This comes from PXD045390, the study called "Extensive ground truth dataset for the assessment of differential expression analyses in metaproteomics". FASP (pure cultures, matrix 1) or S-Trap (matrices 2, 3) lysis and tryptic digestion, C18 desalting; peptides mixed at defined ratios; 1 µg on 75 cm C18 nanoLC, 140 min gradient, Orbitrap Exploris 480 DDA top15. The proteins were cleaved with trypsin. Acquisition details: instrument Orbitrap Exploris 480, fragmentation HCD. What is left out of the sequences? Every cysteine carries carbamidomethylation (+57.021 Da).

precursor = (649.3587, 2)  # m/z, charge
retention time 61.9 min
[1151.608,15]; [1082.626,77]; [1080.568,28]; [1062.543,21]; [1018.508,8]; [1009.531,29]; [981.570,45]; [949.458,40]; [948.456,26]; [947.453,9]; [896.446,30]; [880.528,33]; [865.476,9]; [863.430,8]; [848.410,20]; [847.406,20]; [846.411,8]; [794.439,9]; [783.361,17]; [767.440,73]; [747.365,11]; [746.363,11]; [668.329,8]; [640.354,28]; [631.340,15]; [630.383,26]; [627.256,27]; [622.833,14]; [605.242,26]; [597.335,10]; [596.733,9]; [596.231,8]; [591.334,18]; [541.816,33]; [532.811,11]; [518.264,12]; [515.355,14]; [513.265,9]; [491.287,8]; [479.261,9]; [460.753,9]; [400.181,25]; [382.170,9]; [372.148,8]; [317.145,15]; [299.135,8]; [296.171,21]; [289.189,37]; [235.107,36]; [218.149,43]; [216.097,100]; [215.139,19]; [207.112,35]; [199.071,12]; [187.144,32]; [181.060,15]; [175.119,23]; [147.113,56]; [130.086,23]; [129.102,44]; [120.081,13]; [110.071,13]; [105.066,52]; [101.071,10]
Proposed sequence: SQTTLHDLIAAK
How sure: confident, 99%
Elemental formula: C56H96N16O19
Monoisotopic mass: 1296.7038 Da
Error: -0.7 ppm
Intensity explained: 64%
Observed mass: 1296.703 Da
Specificity: one end was not made by the enzyme
Residues the ladder does not order: S1-Q2
Identified fragments: 101.07 = Q immonium | 110.07 = H immonium | 129.10 = y1-H2O | 130.09 = y1-NH3 | 147.11 = y1 | 187.14 = TL-CO internal | 199.07 = b2-NH3 | 215.14 = TL internal | 216.10 = b2 | 218.15 = y2 | 289.19 = y3 | 299.14 = b3-H2O | 317.15 = b3 | 400.18 = b4-H2O | 479.26 = LHDL internal | 491.29 = y9^2 | 513.27 = b5-H2O | 515.36 = y5 | 532.81 = y10-H2O^2 | 541.82 = y10^2 | 597.34 = y11-NH3^2 | 630.38 = y6 | 640.35 = precursor-H2O^2 | 668.33 = b6 | 767.44 = y7 | 783.36 = b7 | 880.53 = y8 | 896.45 = b8 | 981.57 = y9 | 1009.53 = b9 | 1062.54 = b10-H2O | 1080.57 = b10 | 1082.63 = y10 | 1151.61 = b11